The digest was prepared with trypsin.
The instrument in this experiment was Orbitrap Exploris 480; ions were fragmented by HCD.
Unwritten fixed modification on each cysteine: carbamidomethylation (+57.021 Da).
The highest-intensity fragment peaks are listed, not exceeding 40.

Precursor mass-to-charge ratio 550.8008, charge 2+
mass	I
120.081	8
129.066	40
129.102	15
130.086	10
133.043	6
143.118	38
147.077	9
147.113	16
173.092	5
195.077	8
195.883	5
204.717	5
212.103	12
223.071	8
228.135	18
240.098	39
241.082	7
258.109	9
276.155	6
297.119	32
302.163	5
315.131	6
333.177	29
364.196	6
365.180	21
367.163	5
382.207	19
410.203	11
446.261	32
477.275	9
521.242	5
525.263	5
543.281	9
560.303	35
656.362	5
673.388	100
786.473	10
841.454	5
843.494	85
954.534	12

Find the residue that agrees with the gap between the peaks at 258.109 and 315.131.
The spacing comes out at 57.022. That corresponds to glycine (G), residue mass 57.021.

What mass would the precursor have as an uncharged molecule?
Using (m/z − 1.00728) × 2, the mass is 1099.587 Da.

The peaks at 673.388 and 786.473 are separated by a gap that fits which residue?
For a gap of 113.085, the match is leucine or isoleucine (L/I), with residue mass 113.084.

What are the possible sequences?
EQGILNLGEK - firm

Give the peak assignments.
129.10 [y(1)-H2O] | 130.09 [y(1)-NH3] | 147.11 [y(1)] | 228.14 [LN internal] | 240.10 [b(2)-H2O] | 241.08 [b(2)-NH3] | 258.11 [b(2)] | 276.16 [y(2)] | 297.12 [b(3)-H2O] | 315.13 [b(3)] | 333.18 [y(3)] | 410.20 [b(4)-H2O] | 446.26 [y(4)] | 477.28 [y(9)-H2O^2] | 543.28 [y(5)-NH3] | 560.30 [y(5)] | 656.36 [y(6)-NH3] | 673.39 [y(6)] | 786.47 [y(7)] | 843.49 [y(8)] | 954.53 [y(9)-NH3]